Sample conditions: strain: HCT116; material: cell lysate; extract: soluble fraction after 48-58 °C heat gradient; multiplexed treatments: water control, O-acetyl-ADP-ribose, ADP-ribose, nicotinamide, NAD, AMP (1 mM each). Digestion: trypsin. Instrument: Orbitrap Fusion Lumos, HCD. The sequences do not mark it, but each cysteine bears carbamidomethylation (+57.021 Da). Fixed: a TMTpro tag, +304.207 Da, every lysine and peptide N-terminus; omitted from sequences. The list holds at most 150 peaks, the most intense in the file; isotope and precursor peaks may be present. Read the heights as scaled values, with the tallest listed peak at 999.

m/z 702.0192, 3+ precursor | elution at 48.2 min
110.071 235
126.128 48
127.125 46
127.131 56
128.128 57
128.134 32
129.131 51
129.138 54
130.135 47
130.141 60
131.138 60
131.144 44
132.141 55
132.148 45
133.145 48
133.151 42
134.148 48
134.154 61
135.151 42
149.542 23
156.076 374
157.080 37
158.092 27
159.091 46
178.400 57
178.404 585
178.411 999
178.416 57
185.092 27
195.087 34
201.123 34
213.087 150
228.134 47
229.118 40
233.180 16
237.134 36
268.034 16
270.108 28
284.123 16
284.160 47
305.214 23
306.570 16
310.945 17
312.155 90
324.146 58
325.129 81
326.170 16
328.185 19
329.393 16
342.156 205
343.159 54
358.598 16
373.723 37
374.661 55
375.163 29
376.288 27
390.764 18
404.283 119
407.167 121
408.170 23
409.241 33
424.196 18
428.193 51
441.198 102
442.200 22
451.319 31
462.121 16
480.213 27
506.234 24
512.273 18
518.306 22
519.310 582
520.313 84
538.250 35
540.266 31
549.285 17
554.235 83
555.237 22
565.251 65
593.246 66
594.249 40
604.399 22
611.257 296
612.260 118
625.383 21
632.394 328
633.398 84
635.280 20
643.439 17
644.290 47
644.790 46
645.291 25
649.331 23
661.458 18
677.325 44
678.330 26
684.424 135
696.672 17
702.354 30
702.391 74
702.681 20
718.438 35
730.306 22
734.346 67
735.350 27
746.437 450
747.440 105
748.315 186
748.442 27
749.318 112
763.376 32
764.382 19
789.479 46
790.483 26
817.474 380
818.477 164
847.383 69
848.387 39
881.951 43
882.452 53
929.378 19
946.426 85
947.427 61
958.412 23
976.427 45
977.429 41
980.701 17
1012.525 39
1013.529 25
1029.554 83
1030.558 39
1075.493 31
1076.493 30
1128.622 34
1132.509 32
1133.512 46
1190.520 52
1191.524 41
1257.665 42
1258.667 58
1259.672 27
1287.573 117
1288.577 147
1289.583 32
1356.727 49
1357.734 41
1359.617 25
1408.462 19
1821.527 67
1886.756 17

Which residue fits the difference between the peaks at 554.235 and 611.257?
It works out to 57.022, which fits glycine (G) (residue mass 57.021).

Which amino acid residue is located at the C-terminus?
It is histidine (H).

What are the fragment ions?
156.08 y(1) +H
342.16 y(2) +W
554.24 y(4) +PD
611.26 y(5) +G
748.32 y(6) +H
374.66 y(6)++
847.38 y(7) +V
424.20 y(7)++
976.43 y(8) +E
1075.49 y(9) +V
538.25 y(9)++
1190.52 y(10) +D
1287.57 y(11) +P
644.29 y(11)++
404.28 b(1) +V
519.31 b(2) +D
632.39 b(3) +I
746.44 b(4) +N
817.47 b(5) +A
1029.55 b(7) +PD
1128.62 b(8) +V
1257.67 b(9) +E
1356.73 b(10) +V
881.95 b(14)++
324.15 y(2)-H2O
593.25 y(5)-H2O
730.31 y(6)-H2O
958.41 y(8)-H2O
635.28 y(11)-H2O++
1012.53 b(7)-NH3
376.29 a(1)
604.40 a(3)
718.44 a(4)
789.48 a(5)
185.09 internal PD-CO
195.09 internal HG
201.12 internal DI-CO
213.09 internal PD
228.13 internal IN
229.12 internal DI
237.13 internal VH
270.11 internal GPD
284.12 internal APD
312.16 internal PDV
328.19 internal VEV
343.16 internal DIN
407.17 internal HGPD
441.20 internal PDVE
540.27 internal PDVEV
677.33 internal PDVEVH
110.07 immonium H
159.09 immonium W
305.21 cleaved tag
126.13 reporter
127.13 reporter
127.13 reporter
128.13 reporter
128.13 reporter
129.13 reporter
129.14 reporter
130.14 reporter
130.14 reporter
131.14 reporter
131.14 reporter
132.14 reporter
132.15 reporter
133.15 reporter
133.15 reporter
134.15 reporter
134.15 reporter
135.15 reporter
157.08 y(1) iso1
375.16 y(6)++ iso1
408.17 internal HGPD iso1
442.20 internal PDVE iso1
520.31 b(2) iso1
555.24 y(4) iso1
594.25 y(5)-H2O iso1
612.26 y(5) iso1
633.40 b(3) iso1
644.79 y(11)++ iso1
645.29 y(11)++ iso2
678.33 internal PDVEVH iso1
747.44 b(4) iso1
748.44 b(4) iso2
749.32 y(6) iso1
790.48 a(5) iso1
818.48 b(5) iso1
848.39 y(7) iso1
882.45 b(14)++ iso1
977.43 y(8) iso1
1013.53 b(7)-NH3 iso1
1030.56 b(7) iso1
1076.49 y(9) iso1
1191.52 y(10) iso1
1258.67 b(9) iso1
1259.67 b(9) iso2
1288.58 y(11) iso1
1289.58 y(11) iso2
1357.73 b(10) iso1

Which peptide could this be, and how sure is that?
VDINAPDVEVHGPDWH, 0.99

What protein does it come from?
Neuroblast differentiation-associated protein AHNAK (AHNAK, Q09666), residues 1492 to 1507.

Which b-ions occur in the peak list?
b1, b2, b3, b4, b5, b7, b8, b9, b10 and b14.